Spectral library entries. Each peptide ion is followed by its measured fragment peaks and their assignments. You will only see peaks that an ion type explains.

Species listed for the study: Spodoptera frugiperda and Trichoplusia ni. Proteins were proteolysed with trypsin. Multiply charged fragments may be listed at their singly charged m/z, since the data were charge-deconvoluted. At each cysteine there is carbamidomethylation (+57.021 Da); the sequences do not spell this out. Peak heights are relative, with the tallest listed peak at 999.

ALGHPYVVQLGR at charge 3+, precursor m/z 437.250
    136.076: 16 Imm-Y
    157.134: 237 a2
    158.093: 51 y1-17
    167.093: 144 internal GH-28
    175.119: 139 y1
    185.128: 44 b2
    195.088: 286 internal GH
    214.154: 16 a3
    215.115: 76 y2-17
    232.141: 189 y2
    233.127: 71 internal PY-28
    261.123: 80 internal PY
    308.172: 74 internal LGH
    328.199: 35 y3-17
    345.225: 367 y3
    351.214: 130 a4
    360.191: 70 internal PYV
    379.209: 170 b4
    455.204: 29 internal GHPY
    455.273: 88 y4-18
    456.257: 220 y4-17
    473.283: 641 y4
    476.263: 29 b5
    497.252: 26 internal HPYV
    572.352: 331 y5
    587.321: 16 internal PYVVQ
    611.329: 151 a6
    639.325: 289 b6
    671.421: 151 y6
    710.398: 299 a7
    738.394: 416 b7
    834.490: 95 y7
    837.465: 90 b8
    914.507: 116 y8-17
    931.537: 999 y8
Probability correct: 99%

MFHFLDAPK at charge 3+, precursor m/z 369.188
    110.072: 524 Imm-H
    120.081: 999 Imm-F
    129.102: 301 y1-18
    130.086: 142 y1-17
    141.102: 42 internal AP-28
    147.113: 291 y1
    169.097: 48 internal AP
    226.155: 202 y2-18
    233.165: 91 internal FL-28
    244.166: 933 y2
    251.122: 65 a2
    257.139: 261 internal FH-28
    261.160: 78 internal FL
    285.135: 730 internal FH
    315.203: 332 y3
    376.187: 121 internal FLD
    398.164: 44 b3-18
    416.175: 185 b3
    430.230: 204 y4
    432.202: 166 internal FHF
    513.246: 108 internal HFLD
    543.315: 121 y5
    690.382: 298 y6
    827.445: 269 y7
    974.509: 30 y8
Probability correct: 99%